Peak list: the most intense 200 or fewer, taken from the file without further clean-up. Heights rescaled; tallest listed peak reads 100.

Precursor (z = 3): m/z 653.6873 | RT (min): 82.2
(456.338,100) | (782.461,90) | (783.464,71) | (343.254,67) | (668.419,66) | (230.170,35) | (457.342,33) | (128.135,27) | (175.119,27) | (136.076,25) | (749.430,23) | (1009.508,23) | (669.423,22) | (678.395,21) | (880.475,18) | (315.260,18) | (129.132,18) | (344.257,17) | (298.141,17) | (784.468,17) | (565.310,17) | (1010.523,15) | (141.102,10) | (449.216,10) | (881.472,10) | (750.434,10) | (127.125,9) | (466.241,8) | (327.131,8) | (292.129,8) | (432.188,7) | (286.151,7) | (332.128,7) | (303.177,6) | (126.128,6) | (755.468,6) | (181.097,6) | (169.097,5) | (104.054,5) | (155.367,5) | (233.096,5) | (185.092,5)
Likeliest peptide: (tmt)-LIPDNPAEMALVYQR - 99%
Modifications: a TMT 6/10/11-plex tag on the N-terminus
Theoretical neutral mass: 1958.0498 Da
Intensity explained: 95%
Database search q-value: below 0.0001
Source protein: Glutathione S-transferase rho (gstr, Q1L907)
Location: 88-102
Protein's organism: Danio rerio
Measured neutral mass: 1958.040 Da
Stretches of unproven order: P3-D4, P6-A7
Interpreted peaks: 456.338 (b(2)); 782.461 (b(5)); 783.464 (b(5) M+1); 343.254 (b(1)); 668.419 (b(4)); 230.170 (tag ion); 457.342 (b(2) M+1); 128.135 (reporter ion); 175.119 (y(1)); 136.076 (Imm-Y); 749.430 (y(6)); 1009.508 (y(8)); 669.423 (b(4) M+1); 678.395 (y(5)); 880.475 (y(7)); 315.260 (a(1)); 129.132 (reporter ion); 344.257 (b(1) M+1); 298.141 (int PAE); 784.468 (b(5) M+2); 565.310 (y(4)); 141.102 (int PA-CO); 449.216 (y(3)-NH3); 881.472 (y(7) M+1); 750.434 (y(6) M+1); 127.125 (reporter ion); 466.241 (y(3)); 327.131 (int PDN); 292.129 (int YQ); 286.151 (y(2)-NH3); 332.128 (int AEM); 303.177 (y(2)); 126.128 (reporter ion); 169.097 (int PA); 104.054 (Imm-M)

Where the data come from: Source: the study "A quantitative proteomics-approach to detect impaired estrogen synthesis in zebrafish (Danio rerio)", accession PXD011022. Organism of origin: Danio rerio. The enzyme used for digestion was trypsin. Which instrument? Q Exactive.